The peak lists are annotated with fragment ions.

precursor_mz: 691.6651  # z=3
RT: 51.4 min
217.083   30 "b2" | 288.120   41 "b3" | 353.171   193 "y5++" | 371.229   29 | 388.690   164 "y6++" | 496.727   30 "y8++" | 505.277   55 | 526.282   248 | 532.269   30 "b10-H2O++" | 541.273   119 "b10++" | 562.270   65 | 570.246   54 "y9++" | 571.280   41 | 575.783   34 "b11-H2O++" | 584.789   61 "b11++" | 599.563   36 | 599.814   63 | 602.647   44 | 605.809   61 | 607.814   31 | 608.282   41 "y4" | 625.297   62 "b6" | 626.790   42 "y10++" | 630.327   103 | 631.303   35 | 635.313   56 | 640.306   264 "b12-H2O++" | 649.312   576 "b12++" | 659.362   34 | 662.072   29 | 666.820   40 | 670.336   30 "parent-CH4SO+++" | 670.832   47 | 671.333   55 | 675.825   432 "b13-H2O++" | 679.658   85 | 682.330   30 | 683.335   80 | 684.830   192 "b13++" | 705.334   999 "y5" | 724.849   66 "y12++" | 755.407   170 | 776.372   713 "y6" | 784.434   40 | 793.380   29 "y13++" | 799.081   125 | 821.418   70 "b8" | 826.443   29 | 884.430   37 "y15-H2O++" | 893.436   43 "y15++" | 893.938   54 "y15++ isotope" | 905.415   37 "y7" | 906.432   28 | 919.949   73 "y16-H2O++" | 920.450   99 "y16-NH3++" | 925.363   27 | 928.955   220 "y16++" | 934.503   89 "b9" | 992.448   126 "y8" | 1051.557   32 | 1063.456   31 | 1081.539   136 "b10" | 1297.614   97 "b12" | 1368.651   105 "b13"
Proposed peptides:
1. SEASLHPVLM[Oxidation]SEAPW[Dioxidation]NTR (prob. 0.85)
Modifications: oxidation on M10 and dioxidation on W15
Chemical formula: C88H137N25O31S
Calculated mass: 2071.9633 Da
Matched intensity: 75%
Bonds covered: 11 of 17
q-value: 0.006
Observed mass: 2071.973 Da
Residues whose order the peaks leave open: S1-E2, S4-L5, P7-V8, W15-R18

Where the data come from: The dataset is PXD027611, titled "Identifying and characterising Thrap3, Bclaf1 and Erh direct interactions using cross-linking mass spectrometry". Sample origin: Mus musculus. Sample details: strain: mouse embryonic stem cells; material: nuclear extract; treatment: DSSO cross-linking; extract: anti-ARID1A immunoprecipitation, high-pH reversed-phase fractionated. Proteins were digested with trypsin. The spectra come from Orbitrap Fusion Lumos, and fragmentation was by CID.